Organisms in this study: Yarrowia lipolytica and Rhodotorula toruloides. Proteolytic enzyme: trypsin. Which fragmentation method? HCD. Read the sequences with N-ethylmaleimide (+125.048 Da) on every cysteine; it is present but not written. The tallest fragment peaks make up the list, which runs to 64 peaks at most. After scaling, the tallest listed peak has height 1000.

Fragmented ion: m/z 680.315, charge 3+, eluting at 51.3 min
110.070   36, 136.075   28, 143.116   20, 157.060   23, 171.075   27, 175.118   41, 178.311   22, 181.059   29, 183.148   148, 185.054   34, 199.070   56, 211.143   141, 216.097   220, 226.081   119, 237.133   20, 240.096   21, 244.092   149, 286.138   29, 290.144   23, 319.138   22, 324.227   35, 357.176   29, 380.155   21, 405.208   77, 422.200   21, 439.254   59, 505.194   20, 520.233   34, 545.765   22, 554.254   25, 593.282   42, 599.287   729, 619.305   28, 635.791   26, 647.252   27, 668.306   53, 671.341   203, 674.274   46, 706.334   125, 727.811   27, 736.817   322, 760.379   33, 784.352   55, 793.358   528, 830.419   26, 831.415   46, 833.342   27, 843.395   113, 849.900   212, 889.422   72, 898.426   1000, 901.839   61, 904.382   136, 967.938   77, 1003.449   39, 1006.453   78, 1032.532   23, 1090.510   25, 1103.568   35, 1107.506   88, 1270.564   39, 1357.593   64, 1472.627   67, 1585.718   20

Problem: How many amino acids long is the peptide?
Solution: Residue count: 17.

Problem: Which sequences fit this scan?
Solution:
#1 NEPLIDSYTYHSVDTER	0.99

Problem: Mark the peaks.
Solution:
110.070 H immonium
136.075 Y immonium
175.118 y1
183.148 internal PL-CO
211.143 internal PL
216.097 a2
226.081 b2-H2O
244.092 b2
324.227 internal PLI
405.208 y3
422.200 y7++
439.254 internal PLID
520.233 y4
554.254 y9++
599.287 y15+++
619.305 y5
635.791 y10++
706.334 y6
727.811 y12-H2O++
736.817 y12++
784.352 y13-H2O++
793.358 y13++
843.395 y7
849.900 y14++
889.422 y15-H2O++
898.426 y15++
1006.453 y8
1107.506 y9
1270.564 y10
1357.593 y11
1472.627 y12
1585.718 y13